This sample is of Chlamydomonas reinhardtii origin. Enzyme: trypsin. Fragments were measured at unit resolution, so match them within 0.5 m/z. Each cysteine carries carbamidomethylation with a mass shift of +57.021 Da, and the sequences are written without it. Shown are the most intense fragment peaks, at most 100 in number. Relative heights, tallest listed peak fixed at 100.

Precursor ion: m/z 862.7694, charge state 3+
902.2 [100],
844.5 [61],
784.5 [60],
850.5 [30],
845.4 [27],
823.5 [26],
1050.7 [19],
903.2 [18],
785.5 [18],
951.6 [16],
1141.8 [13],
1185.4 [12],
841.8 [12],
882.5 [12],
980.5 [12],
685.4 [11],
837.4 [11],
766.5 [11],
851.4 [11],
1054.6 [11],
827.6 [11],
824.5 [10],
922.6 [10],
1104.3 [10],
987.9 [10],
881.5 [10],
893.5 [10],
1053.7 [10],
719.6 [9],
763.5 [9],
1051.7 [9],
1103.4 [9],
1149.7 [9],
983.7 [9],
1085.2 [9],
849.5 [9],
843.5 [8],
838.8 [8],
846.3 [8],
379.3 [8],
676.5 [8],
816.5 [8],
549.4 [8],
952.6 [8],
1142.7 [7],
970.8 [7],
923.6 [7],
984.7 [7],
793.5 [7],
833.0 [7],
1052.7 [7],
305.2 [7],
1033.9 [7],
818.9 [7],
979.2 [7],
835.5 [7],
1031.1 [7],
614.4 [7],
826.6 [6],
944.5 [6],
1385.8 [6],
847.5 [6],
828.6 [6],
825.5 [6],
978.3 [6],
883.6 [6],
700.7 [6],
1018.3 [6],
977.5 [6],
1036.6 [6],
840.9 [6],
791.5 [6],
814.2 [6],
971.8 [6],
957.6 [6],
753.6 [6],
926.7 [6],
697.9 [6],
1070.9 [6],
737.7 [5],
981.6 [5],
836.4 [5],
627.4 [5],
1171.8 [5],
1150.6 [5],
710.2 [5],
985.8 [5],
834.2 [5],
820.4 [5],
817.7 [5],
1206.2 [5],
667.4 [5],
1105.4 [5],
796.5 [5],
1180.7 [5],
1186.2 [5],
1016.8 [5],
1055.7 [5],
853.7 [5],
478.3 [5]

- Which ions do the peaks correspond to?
  305.2 -> y3, 676.5 -> y6, 823.5 -> y7, 922.6 -> y8, 1050.7 -> y9, 1149.7 -> y10, 902.2 -> y16++, 951.6 -> y17++, 1036.6 -> y19++, 614.4 -> b7, 685.4 -> b8, 784.5 -> b9, 881.5 -> b10, 627.4 -> b13++, 719.6 -> b15++, 833.0 -> b17++, 882.5 -> b18++, 1085.2 -> b21++, 1185.4 -> b23++, 844.5 -> y15-H2O++, 766.5 -> b9-H2O, 1141.8 -> b22++ or y21-H2O++, 785.5 -> b9 iso1, 824.5 -> y7 iso1, 923.6 -> y8 iso1, 1051.7 -> y9 iso1

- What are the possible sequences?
  1) GGGDVEVAVPENEALVQVFEELSAK (near certain, 99%)

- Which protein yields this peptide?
  Crossover junction endonuclease MUS81-like HHH domain-containing protein (CHLRE_09g388726v5, A0A2K3DDZ0), residues 252 to 276.